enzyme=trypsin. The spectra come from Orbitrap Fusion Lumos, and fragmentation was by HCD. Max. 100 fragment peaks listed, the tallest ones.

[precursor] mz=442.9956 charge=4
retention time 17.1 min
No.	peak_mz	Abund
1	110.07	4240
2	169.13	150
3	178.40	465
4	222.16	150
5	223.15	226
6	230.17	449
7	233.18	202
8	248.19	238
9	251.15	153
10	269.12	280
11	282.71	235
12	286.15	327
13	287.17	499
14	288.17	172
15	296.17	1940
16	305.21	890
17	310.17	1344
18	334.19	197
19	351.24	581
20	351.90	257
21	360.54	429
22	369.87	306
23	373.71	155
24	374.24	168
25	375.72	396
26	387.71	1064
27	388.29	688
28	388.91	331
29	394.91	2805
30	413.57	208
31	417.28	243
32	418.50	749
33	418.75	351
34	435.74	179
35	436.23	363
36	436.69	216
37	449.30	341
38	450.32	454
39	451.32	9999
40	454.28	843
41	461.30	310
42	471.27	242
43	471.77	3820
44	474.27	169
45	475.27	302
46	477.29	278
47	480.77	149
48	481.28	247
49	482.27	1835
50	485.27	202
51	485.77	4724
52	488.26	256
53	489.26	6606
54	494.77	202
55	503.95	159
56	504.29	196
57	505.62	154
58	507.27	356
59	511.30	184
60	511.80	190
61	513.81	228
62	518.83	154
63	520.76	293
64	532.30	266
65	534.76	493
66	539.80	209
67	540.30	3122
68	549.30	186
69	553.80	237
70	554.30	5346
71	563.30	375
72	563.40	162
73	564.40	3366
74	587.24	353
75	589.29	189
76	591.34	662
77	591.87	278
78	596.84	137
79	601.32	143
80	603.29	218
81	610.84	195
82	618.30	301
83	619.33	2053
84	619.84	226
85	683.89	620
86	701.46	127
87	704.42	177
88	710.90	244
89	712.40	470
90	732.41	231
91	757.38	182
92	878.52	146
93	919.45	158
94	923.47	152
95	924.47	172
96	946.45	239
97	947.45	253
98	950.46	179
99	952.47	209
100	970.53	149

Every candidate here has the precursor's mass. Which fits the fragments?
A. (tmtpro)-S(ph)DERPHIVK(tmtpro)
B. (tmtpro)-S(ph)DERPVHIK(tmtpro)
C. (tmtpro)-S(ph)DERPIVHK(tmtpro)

B, sequence (tmtpro)-S(ph)DERPVHIK(tmtpro).

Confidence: confident
Assigned peaks: 451.32 (y1), 489.26 (b2-H3PO4), 554.30 (b7-H3PO4^2), 485.77 (b6-H3PO4^2), 110.07 (immonium H), 564.40 (y2), 394.91 (y7^3), 482.27 (int ERPV), 387.71 (b4-H3PO4^2), 305.21 (intact tag), 418.50 (p-H3PO4^4), 351.24 (y3^2), 534.76 (b6^2), 436.23 (b5-H3PO4^2), 587.24 (b2), 418.75 (p-H3PO4^4+i), 449.30 (y5^2), 286.15 (int ER), 618.30 (b3-H3PO4), 591.87 (y7^2), 351.90 (y6^3), 282.71 (y2^2), 223.15 (int HI-CO), 603.29 (b7^2), 436.69 (b4^2), 334.19 (int PVH), 610.84 (b8-H3PO4^2), 518.83 (y6-NH3^2), 251.15 (int HI), 970.53 (b6-H3PO4), 701.46 (y3)